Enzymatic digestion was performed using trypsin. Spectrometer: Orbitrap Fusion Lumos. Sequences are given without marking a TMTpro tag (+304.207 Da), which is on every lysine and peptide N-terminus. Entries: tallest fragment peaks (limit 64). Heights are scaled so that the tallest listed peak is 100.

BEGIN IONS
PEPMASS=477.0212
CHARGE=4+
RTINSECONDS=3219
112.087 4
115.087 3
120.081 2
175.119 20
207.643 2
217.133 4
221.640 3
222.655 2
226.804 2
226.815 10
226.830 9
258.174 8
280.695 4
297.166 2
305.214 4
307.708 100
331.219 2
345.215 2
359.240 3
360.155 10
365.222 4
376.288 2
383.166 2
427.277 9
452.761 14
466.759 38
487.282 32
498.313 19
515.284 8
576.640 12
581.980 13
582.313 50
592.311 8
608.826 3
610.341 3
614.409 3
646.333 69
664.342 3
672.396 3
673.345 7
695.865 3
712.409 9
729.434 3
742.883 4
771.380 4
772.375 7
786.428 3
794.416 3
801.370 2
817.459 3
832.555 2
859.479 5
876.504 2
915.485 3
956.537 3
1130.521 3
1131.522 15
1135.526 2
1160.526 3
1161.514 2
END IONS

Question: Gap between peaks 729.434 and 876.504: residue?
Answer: Spacing 147.070 -> phenylalanine (F), residue mass 147.068.

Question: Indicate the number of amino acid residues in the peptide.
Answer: The peptide is 13 residues long.

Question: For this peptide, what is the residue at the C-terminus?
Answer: R = arginine.

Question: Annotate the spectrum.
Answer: y1 +R (175.119), y2 +R (331.219), y3²⁺ +L (222.655), y4²⁺ +A (258.174), y5 +V (614.409), y5²⁺ (307.708), y6 +D (729.434), y6²⁺ (365.222), y7 +F (876.504), y8²⁺ +P (487.282), y10²⁺ +NE (608.826), y11²⁺ +E (673.345), b2²⁺ +VR (280.695), b3²⁺ +E (345.215), b5²⁺ +NE (466.759), b6²⁺ +P (515.284), b8²⁺ +FD (646.333), b9²⁺ +V (695.865), y3-NH3 (427.277), y4-NH3 (498.313), y6-NH3 (712.409), y7-NH3 (859.479), y8-NH3 (956.537), y11-H2O²⁺ (664.342), y12-NH3²⁺ (742.883), b3-NH3 (672.396), b5-NH3 (915.485), a1 (376.288), int(PFD) (360.155), immonium R-NH3 (112.087), immonium F (120.081), tag ion (305.214)

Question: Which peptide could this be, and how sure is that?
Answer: VRENEPFDVALRR
Confidence in the match: 99%
Other possibilities: none found